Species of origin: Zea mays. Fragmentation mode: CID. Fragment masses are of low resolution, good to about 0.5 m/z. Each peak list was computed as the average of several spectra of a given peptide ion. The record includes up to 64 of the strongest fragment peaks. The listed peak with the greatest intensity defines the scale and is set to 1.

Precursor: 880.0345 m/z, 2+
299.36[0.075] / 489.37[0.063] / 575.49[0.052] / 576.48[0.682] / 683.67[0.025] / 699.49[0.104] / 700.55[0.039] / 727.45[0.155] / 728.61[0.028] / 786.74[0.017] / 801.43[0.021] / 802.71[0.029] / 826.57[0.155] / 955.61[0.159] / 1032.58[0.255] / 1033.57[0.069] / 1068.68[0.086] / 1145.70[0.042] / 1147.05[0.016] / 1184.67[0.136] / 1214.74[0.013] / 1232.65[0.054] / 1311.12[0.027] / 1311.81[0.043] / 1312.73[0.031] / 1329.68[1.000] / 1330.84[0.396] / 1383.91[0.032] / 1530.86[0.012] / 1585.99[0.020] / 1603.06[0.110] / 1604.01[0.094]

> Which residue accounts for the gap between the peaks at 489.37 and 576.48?
The gap amounts to 87.11; the matching residue is serine (S) at residue mass 87.03.

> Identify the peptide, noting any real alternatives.
(+229.16)-SIPSIVELDSLK(+229.16) (confidence 99%)

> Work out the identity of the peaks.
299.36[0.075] [unknown] / 489.37[0.063] [y2] / 575.49[0.052] [unknown] / 576.48[0.682] [y3] / 683.67[0.025] [unknown] / 699.49[0.104] [a5] / 700.55[0.039] [unknown] / 727.45[0.155] [b5] / 728.61[0.028] [b5 13C] / 786.74[0.017] [unknown] / 801.43[0.021] [unknown] / 802.71[0.029] [unknown] / 826.57[0.155] [b6] / 955.61[0.159] [b7] / 1032.58[0.255] [y7] / 1033.57[0.069] [y7 13C] / 1068.68[0.086] [b8] / 1145.70[0.042] [y8] / 1147.05[0.016] [unknown] / 1184.67[0.136] [unknown] / 1214.74[0.013] [y9-H2O] / 1232.65[0.054] [y9] / 1311.12[0.027] [unknown] / 1311.81[0.043] [y10-H2O] / 1312.73[0.031] [unknown] / 1329.68[1.000] [y10] / 1330.84[0.396] [y10 13C] / 1383.91[0.032] [b11] / 1530.86[0.012] [unknown] / 1585.99[0.020] [unknown] / 1603.06[0.110] [unknown] / 1604.01[0.094] [unknown]

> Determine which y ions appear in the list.
y2, y3, y7, y8, y9 and y10.

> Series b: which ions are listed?
b5, b6, b7, b8 and b11.